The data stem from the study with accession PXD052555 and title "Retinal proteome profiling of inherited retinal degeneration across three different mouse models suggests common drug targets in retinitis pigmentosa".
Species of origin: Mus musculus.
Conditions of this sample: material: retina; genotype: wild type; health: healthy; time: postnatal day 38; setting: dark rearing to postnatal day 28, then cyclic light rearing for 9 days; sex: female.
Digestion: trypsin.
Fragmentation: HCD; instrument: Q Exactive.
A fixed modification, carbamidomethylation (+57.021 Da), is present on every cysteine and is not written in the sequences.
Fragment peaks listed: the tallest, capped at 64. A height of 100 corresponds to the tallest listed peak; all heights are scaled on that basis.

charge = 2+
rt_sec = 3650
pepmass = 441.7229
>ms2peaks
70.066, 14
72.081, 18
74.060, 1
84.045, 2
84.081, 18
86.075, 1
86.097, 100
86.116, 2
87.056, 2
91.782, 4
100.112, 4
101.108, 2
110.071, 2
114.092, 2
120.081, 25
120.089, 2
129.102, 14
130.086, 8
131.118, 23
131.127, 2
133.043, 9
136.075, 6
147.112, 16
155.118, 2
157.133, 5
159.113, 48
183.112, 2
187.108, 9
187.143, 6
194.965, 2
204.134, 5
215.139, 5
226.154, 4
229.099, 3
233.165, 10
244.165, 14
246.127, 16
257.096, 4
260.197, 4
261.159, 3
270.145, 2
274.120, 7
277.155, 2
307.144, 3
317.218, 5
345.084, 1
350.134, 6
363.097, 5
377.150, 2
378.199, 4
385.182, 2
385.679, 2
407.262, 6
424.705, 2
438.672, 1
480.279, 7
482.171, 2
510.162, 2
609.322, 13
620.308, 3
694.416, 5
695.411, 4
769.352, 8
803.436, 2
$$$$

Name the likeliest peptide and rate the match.
#1 LCSDFLK (98%)

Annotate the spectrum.
y1 +K = 147.112 | y2 +L = 260.197 | y3 +F = 407.262 | y5 +SD = 609.322 | y6 +C = 769.352 | y6^2 = 385.182 | b2 +LC = 274.120 | y1-H2O = 129.102 | y1-NH3 = 130.086 | a2 = 246.127 | int CSD-H2O = 345.084 | int SDF = 350.134 | int CSD = 363.097 | int CSDF = 510.162 | Imm-K-NH3 = 84.081 | Imm-L/I = 86.097 | Imm-K = 101.108 | Imm-F = 120.081 | Imm-C(cam) = 133.043

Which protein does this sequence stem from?
Uncharacterized protein KIAA0513 (Kiaa0513, Q8R0A7), residues 375 to 381 (other genes whose proteins hold it: 1).

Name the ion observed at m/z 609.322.
The annotation at m/z 609.322 is y5, which stands for the last 5 residues (SDFLK), charge 1+.

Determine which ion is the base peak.
Ion Imm-L/I is the peak at m/z 86.097: the immonium ion of leucine or isoleucine.